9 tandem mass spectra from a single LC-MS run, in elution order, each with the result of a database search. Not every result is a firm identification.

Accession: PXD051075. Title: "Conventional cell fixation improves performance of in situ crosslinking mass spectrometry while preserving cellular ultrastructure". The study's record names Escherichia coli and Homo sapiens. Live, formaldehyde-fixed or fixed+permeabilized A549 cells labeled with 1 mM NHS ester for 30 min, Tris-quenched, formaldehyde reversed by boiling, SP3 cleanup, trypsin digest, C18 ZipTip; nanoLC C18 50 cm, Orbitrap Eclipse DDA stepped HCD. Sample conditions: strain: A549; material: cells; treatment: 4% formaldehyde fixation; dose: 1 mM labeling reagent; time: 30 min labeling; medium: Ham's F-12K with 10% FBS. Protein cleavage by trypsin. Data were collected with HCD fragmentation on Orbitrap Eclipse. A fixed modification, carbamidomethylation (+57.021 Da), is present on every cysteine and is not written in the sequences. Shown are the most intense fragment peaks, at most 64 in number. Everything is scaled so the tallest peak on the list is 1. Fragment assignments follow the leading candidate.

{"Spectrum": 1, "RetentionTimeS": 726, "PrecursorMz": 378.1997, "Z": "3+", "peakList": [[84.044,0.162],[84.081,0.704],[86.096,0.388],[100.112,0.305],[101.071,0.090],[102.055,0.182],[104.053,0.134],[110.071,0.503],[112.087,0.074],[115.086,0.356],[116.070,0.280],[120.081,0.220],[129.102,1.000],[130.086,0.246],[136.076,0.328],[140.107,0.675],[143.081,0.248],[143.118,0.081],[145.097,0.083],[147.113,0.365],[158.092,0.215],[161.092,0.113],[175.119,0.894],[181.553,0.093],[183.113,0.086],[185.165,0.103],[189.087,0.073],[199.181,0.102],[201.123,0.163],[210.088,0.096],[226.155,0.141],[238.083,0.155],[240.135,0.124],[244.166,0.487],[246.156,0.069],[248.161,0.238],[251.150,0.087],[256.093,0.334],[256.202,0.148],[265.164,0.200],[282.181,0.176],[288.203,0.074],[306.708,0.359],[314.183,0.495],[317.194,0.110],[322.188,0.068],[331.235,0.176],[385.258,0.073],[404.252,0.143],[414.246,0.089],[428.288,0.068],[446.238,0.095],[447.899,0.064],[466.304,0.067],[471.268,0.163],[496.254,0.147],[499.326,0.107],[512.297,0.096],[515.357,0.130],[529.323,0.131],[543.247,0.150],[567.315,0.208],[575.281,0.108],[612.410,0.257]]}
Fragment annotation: -
Peptide call: no confident match

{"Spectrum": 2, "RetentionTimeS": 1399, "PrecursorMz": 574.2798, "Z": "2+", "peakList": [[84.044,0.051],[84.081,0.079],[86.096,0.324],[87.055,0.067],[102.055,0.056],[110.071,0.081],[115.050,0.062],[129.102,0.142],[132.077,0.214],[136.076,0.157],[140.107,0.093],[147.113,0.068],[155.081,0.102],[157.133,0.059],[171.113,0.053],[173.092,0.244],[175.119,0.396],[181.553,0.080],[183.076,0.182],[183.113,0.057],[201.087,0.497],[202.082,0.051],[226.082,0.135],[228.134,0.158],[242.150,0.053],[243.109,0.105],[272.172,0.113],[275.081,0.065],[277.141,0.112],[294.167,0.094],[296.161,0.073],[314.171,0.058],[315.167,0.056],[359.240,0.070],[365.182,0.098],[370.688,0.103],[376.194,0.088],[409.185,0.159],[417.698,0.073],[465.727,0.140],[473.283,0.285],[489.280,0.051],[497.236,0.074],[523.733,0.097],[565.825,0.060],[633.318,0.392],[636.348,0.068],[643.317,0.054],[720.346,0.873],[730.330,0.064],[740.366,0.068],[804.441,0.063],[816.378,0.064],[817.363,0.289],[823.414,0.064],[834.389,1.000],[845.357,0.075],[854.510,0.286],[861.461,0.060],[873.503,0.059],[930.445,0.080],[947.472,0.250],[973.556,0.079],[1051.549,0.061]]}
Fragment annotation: -
Peptide call: not identified

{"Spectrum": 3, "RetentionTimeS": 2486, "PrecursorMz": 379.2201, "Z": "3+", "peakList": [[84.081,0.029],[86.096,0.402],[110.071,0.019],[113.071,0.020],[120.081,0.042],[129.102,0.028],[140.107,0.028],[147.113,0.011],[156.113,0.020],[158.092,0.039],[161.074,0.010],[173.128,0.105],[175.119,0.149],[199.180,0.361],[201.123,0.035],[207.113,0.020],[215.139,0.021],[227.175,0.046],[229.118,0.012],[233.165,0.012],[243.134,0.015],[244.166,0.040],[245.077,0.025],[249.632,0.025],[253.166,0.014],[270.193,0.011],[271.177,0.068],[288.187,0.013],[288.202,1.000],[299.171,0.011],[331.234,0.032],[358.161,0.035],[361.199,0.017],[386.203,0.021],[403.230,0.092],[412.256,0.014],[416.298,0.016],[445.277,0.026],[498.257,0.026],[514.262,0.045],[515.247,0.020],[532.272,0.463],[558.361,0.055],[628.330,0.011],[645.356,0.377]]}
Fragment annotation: y1 at 175.119, y2 at 288.202, y3 at 403.230, y4 at 532.272, y5 at 645.356, b2 at 215.139, y1-NH3 at 158.092, y2-H2O at 270.193, y2-NH3 at 271.177, y3-NH3 at 386.203, y4-H2O at 514.262, y4-NH3 at 515.247, y5-NH3 at 628.330, internal DL-CO at 201.123, internal DL at 229.118, internal LE at 243.134, internal ED at 245.077, internal LED at 358.161, Imm-K-NH3 at 84.081, Imm-L/I at 86.096, Imm-F at 120.081
Peptide call: TLFKLEDLR via the M+1 peak
How sure: 0.90
Molecular formula: C52H87N13O15

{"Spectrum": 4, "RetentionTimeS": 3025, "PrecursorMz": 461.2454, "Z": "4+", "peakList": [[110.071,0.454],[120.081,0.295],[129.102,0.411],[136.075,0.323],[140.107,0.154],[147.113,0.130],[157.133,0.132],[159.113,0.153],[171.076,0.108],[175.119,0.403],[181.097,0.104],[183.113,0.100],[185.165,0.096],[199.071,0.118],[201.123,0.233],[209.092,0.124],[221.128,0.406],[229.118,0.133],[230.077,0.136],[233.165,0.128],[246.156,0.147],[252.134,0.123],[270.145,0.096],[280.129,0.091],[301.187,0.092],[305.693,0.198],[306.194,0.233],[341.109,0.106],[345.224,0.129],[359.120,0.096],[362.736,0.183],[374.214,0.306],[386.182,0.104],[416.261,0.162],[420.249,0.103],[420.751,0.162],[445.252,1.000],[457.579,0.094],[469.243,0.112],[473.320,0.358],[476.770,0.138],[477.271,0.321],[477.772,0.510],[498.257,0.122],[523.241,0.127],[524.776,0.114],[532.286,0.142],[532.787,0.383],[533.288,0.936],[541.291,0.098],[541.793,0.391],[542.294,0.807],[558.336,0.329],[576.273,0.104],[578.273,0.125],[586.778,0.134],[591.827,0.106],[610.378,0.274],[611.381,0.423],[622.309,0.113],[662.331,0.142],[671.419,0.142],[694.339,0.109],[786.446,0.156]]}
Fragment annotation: y1 at 175.119, y2 at 246.156, y4 at 416.261, b2-H2O at 209.092, Imm-H at 110.071
Peptide call: EPQGALERPPVDHGLAR
How sure: 0.35
Could also be: none of these (0.65)
Probably co-isolated: TFHHVYSGKDLIAQAR, charge 4, m/z 461.50; its peaks: y3 at 374.214, b3 at 386.182, y4 at 445.252, b4 at 523.241, y5 at 558.336, b5 at 622.309, y6 at 671.419, y7 at 786.446

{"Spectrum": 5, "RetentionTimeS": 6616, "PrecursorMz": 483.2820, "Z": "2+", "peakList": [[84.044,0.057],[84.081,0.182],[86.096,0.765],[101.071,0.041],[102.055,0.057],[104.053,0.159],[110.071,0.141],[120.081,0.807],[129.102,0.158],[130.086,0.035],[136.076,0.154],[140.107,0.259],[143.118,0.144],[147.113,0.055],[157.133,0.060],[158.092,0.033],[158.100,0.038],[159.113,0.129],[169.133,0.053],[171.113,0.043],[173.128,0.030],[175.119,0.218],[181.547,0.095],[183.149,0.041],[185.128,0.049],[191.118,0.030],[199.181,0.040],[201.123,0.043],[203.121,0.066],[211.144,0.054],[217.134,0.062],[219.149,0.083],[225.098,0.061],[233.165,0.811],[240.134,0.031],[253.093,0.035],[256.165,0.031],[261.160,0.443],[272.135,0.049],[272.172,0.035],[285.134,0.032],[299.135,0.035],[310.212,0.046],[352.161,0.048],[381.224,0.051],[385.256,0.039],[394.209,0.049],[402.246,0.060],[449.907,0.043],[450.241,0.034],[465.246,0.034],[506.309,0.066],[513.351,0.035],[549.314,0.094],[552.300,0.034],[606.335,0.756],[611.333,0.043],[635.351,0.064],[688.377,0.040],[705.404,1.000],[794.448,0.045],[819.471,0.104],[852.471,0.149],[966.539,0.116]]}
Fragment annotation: y1 at 175.119, y3 at 402.246, y4 at 549.314, y5 at 606.335, y6 at 705.404, y7 at 852.471, b2 at 261.160, y1-NH3 at 158.092, y2-NH3 at 272.135, y6-NH3 at 688.377, a2 at 233.165, Imm-L/I at 86.096, Imm-F at 120.081
Peptide call: LFVGFLNR
How sure: 0.95
Molecular formula: C47H72N12O10; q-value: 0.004

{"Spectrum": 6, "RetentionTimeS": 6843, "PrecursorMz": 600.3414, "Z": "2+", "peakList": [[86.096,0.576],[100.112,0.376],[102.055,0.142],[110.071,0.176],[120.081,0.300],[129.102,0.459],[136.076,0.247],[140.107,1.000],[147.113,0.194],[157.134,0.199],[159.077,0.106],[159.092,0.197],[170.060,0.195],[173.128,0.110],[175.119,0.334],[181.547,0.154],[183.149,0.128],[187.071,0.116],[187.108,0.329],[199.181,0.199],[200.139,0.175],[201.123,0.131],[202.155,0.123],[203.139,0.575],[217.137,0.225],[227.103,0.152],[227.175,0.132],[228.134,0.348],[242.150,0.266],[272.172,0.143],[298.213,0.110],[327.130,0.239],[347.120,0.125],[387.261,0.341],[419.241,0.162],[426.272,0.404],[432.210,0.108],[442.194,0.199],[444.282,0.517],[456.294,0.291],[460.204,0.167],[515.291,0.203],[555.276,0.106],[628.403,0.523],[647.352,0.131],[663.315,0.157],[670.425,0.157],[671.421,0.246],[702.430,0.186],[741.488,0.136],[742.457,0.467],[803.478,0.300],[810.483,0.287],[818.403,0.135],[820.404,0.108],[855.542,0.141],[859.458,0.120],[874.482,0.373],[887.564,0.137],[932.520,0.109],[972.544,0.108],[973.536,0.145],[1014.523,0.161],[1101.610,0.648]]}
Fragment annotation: y1 at 175.119, y2 at 272.172, y3 at 419.241, y6 at 702.430, y7 at 803.478, y8 at 932.520, y9++ at 515.291, b6 at 555.276, Imm-L/I at 86.096, Imm-E at 102.055, Imm-F at 120.081
Peptide call: LGPETGLLFPR
How sure: 0.95
Molecular formula: C56H90N14O15; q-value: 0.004

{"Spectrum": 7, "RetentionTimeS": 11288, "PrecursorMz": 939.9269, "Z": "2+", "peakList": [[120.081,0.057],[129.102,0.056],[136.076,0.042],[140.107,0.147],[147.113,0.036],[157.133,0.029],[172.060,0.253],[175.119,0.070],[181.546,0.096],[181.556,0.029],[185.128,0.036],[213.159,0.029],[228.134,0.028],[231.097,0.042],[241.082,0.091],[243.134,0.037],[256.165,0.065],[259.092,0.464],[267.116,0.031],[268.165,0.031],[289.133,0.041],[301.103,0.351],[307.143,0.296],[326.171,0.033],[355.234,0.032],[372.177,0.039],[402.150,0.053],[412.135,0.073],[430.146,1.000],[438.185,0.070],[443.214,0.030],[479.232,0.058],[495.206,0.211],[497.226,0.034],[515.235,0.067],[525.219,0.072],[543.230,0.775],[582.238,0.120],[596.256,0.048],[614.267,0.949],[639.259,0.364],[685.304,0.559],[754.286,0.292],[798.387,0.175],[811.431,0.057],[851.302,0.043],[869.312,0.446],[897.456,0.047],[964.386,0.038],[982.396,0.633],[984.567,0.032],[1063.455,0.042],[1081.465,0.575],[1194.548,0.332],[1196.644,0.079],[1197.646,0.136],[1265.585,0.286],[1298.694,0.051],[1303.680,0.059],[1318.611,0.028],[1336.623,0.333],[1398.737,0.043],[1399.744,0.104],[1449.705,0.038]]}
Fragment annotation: -
Peptide call: no confident match

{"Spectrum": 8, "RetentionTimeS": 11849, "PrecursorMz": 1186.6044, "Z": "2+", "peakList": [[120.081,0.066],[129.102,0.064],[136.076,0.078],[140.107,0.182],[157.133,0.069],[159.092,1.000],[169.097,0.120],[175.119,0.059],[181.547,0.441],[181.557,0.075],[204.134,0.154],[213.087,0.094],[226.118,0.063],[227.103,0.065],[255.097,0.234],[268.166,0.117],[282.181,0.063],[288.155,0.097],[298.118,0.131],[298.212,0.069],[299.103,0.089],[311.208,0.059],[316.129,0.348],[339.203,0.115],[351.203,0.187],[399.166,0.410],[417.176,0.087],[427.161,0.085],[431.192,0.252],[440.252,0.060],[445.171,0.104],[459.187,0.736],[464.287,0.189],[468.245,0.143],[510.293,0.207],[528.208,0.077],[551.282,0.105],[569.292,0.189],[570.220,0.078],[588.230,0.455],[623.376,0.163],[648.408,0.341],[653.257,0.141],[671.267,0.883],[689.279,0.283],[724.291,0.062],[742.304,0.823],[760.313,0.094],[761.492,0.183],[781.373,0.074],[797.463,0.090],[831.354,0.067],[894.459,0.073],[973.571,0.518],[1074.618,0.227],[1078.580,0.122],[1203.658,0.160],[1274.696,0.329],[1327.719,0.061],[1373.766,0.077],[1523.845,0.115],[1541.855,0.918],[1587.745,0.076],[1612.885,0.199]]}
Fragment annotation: -
Peptide call: unassigned

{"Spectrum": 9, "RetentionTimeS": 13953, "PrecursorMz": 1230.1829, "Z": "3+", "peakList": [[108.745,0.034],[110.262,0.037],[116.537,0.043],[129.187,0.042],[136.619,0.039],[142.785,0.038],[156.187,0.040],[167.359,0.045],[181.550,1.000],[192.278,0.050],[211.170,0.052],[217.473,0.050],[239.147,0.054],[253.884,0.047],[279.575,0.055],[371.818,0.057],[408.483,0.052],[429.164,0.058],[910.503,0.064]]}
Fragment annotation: -
Peptide call: no confident match